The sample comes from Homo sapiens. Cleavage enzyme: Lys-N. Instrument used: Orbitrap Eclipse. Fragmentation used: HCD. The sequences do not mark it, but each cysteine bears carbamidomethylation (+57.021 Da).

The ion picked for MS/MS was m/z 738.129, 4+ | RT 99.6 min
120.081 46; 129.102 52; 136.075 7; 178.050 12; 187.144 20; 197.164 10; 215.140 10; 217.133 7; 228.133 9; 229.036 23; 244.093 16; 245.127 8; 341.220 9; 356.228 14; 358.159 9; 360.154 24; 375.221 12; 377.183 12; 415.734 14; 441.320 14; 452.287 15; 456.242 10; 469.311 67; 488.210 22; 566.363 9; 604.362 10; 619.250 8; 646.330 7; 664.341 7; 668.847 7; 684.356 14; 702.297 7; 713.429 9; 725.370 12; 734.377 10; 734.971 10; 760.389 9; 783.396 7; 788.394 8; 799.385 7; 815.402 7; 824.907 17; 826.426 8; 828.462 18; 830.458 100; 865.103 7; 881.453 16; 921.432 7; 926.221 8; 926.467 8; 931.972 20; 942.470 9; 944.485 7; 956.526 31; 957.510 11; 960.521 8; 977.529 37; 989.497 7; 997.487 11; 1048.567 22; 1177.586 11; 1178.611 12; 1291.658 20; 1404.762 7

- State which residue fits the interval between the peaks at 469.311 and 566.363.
  With a residue mass of 97.053, proline (P) matches the gap of 97.052.

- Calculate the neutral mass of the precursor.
  Neutral mass = 4 × (m/z − 1.00728) = 2948.487 Da.

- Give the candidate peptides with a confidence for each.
  KNLIPFDQMTIEDLNEAFPETKLDK
Conf.: very strong

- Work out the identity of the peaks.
  120.081 (imm. F); 129.102 (y1-H2O); 187.144 (TI-CO internal); 215.140 (TI internal); 217.133 (PF-CO internal); 228.133 (NL internal); 244.093 (DQ internal); 245.127 (PF internal); 341.220 (NLI internal); 356.228 (b3); 358.159 (IED internal); 360.154 (PFD internal); 375.221 (y3); 415.734 (y7^2); 441.320 (a4); 452.287 (b4-NH3); 456.242 (PETK internal); 469.311 (b4); 566.363 (b5); 604.362 (y5); 619.250 (PFDQM internal); 646.330 (y11^2); 684.356 (PETKLD internal); 713.429 (b6); 760.389 (y13^2); 824.907 (y14^2); 828.462 (b7); 830.458 (y7); 881.453 (y15^2); 931.972 (y16^2); 942.470 (b16-H2O^2); 956.526 (b8); 960.521 (y8-NH3); 977.529 (y8); 997.487 (y17^2); 1048.567 (y9); 1291.658 (y11); 1404.762 (y12)

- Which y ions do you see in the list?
  y3, y5, y7, y8, y9, y11, y12, y13, y14, y15, y16 and y17.

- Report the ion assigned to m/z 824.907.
  m/z 824.907: y14^2, the last 14 residues (EDLNEAFPETKLDK), charge 2+.